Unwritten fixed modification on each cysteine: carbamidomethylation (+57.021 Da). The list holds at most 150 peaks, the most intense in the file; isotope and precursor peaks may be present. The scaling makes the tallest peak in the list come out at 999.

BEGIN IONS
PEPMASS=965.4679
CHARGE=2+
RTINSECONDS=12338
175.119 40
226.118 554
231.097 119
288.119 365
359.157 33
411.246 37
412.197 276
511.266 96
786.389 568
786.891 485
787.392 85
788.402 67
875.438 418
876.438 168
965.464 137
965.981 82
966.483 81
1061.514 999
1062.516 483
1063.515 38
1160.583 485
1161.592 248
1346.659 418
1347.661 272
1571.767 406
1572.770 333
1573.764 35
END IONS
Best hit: TEGAPQWVWSTFEHVR, 0.99
Chemical formula: C89H124N24O25; Precursor mass error: +2.2 ppm; Matched intensity: 97%; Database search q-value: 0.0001; Taxon: Pseudomonas putida
What each peak is: 175.12 y1, 226.12 internal-PQ, 231.10 b2, 288.12 b3, 359.16 b4, 411.25 y3, 412.20 internal-PQW, 511.27 internal-PQWV, 786.39 y12(2+), 786.89 y12(2+) 13C, 787.39 y12(2+) 13C2, 875.44 y7, 876.44 y7 13C, 965.46 prec(2+), 1061.51 y8, 1062.52 y8 13C, 1063.52 y8 13C2, 1160.58 y9, 1161.59 y9 13C, 1346.66 y10, 1347.66 y10 13C, 1571.77 y12, 1572.77 y12 13C, 1573.76 y12 13C2

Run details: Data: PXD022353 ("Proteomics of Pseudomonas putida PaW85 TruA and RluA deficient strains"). Sample organism: Pseudomonas putida KT2440. The sample: strain: PaW85 (KT2440 isogenic); material: whole cells; genotype: wild type; medium: M9 glucose + casamino acids; time: mid-log phase. The digestion used trypsin. The experiment used LTQ Orbitrap XL as its mass spectrometer.